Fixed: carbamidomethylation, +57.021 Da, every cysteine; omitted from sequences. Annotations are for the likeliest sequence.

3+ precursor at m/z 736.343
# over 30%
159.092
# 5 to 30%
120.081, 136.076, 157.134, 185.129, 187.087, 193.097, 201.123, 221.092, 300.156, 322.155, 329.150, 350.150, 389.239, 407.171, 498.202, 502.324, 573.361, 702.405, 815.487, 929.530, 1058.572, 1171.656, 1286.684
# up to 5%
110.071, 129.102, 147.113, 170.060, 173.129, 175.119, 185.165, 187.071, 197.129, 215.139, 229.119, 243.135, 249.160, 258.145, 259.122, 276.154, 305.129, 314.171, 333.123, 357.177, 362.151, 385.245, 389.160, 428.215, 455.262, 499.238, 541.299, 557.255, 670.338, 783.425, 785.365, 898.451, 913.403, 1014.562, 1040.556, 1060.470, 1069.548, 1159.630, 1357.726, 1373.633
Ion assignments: 147.113: y1; 913.403: y7; 1060.470: y8; 1373.633: y11; 129.102: y1-18; 249.160: a2; 110.071: immonium H; 120.081: immonium F; 136.076: immonium Y
Putative IDs:
* YLGEEEIAELFDYSYHTK, 0.60
Neutral mass: 2206.007 Da

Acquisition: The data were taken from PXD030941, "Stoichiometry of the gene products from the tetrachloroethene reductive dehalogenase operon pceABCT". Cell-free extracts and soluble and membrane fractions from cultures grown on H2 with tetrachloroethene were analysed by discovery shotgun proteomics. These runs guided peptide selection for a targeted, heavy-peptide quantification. The digesting enzyme was trypsin. The spectra were recorded on Orbitrap Exploris 480.